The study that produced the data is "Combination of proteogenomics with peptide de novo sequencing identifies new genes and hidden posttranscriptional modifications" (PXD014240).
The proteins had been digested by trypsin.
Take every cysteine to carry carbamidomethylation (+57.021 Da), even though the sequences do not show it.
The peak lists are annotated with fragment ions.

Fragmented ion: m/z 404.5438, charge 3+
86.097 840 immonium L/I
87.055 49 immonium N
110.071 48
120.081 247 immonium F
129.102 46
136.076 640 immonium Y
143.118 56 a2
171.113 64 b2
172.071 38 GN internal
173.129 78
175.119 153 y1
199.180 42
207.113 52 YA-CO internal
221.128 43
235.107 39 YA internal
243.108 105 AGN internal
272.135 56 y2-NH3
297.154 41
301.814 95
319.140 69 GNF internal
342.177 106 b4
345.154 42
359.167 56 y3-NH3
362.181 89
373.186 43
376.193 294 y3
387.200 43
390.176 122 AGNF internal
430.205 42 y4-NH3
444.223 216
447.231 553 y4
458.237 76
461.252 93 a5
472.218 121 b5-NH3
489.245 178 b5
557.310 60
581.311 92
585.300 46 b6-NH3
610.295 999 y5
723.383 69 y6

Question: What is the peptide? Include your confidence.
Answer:
1. VAGNFLYASNR	confident, 99%

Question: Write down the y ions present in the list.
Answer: y1, y3, y4, y5 and y6.

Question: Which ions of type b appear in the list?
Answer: b2, b4 and b5.